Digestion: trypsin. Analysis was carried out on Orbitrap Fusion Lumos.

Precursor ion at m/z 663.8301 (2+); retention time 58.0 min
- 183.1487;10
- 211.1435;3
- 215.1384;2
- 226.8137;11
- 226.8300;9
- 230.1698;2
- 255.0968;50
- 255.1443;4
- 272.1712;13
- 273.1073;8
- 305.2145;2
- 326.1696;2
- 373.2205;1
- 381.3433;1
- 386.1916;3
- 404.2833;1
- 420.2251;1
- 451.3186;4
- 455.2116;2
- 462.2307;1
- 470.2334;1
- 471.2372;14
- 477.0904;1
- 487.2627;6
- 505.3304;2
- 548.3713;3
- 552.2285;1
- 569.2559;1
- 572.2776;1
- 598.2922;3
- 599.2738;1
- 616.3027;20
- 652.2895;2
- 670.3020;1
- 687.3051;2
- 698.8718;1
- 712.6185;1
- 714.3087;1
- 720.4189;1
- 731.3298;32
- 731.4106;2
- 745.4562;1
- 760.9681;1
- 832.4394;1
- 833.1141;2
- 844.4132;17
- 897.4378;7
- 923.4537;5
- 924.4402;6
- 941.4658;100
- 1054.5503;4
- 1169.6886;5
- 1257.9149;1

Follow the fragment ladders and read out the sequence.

Converting the precursor at m/z 663.8301 (2+) to neutral mass gives 1325.646 Da.

Reading from the C-terminal end, the y series starts at water plus a proton (19.018):
y2 272.1712: +253.1534 = perhaps P + R (order unknown)
y3 373.2205: +101.0493 = T
y4 487.2627: +114.0422 = N
y5 616.3027: +129.0400 = E
y6 731.3298: +115.0271 = D
y7 844.4132: +113.0834 = L/I
y8 941.4658: +97.0526 = P
y9 1054.5503: +113.0845 = L/I
From the last y ion up to MH+: 272.10 = a stretch that the mass alone does not identify

b ladder, starting at 1.007 for a proton, read from the N-terminus:
b? 273.1073: +272.1000 = a stretch that the mass alone does not identify
b? 386.1916: +113.0843 = L/I

The steps fix [272.1000]LPLDENT[253.1534], where a mass stands for residues that they leave open. Mass does not tell L from I, so L stands for either.

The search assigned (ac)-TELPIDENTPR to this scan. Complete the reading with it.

- (ac)-TE: calculated 272.101, observed 272.1000
- PR: calculated 253.154, observed 253.1534
The peptide's calculated mass is 1325.646 Da.

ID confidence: firm, 99%
Identified fragments: 183.1487 internal LP-28; 211.1435 internal LP; 255.0968 b2-18; 255.1443 y2-17; 272.1712 y2; 273.1073 b2; 326.1696 internal PID; 373.2205 y3; 386.1916 b3; 455.2116 internal PIDE; 462.2307 y8-18^2+; 470.2334 y4-17; 471.2372 y8^2+; 487.2627 y4; 569.2559 internal PIDEN; 598.2922 y5-18; 599.2738 y5-17; 616.3027 y5; 670.3020 internal PIDENT; 714.3087 y6-17; 731.3298 y6; 844.4132 y7; 923.4537 y8-18; 924.4402 y8-17; 941.4658 y8; 1054.5503 y9